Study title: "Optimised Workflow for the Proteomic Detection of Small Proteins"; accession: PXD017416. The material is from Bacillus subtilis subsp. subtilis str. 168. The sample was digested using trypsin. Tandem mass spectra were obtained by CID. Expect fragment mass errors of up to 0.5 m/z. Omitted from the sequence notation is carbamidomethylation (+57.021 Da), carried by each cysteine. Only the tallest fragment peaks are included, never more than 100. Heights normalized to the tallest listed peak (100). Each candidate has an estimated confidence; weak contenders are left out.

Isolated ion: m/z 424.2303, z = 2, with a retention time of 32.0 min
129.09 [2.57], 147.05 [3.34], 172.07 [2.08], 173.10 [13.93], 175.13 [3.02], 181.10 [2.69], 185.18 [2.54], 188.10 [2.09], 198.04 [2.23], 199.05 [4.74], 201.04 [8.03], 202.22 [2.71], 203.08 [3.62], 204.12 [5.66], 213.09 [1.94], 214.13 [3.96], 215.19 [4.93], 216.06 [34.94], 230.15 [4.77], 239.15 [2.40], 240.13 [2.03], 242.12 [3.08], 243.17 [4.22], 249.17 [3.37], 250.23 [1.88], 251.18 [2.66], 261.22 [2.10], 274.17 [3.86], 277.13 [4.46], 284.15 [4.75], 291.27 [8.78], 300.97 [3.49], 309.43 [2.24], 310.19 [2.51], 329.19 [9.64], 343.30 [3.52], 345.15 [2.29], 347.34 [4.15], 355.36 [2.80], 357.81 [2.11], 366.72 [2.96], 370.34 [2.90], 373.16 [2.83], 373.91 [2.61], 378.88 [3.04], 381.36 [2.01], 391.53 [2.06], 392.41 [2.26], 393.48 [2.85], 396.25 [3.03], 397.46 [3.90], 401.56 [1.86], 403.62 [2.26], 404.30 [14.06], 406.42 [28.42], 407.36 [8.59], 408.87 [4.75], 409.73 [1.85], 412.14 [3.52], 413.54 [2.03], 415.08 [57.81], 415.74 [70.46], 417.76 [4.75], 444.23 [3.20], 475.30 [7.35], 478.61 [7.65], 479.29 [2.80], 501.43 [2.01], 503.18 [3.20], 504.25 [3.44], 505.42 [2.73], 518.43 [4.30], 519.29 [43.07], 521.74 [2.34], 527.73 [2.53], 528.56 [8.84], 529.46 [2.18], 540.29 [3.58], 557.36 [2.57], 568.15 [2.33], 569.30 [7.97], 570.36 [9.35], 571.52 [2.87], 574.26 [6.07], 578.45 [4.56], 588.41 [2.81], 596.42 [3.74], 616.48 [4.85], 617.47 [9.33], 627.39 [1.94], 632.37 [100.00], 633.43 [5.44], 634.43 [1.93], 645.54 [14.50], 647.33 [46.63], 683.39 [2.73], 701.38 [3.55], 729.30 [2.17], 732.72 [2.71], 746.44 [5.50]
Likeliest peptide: TNIDLSGK
Confidence: very high, 99%
PTMs: none | Elemental formula: C35H62N10O14 | Precursor error: +1.6 ppm | Explained intensity: 42% | Bonds covered: 7 of 7 | From protein: Bifunctional protein FolD (folD, P54382) | Precursor neutral mass: 846.446 Da | Stretches of unproven order: none
Assignments: y1 at 147.05; y2 at 204.12; y3 at 291.27; y4 at 404.30; y5 at 519.29; y6 at 632.37; y7 at 746.44; b2 at 216.06; b3 at 329.19; b4 at 444.23; b5 at 557.36; b7 at 701.38; y1-H2O at 129.09; y3-NH3 at 274.17; b2-NH3 at 199.05; b5-NH3 at 540.29; b7-H2O at 683.39; a2 at 188.10; precursor-H2O²⁺ at 415.08; y6 iso1 at 633.43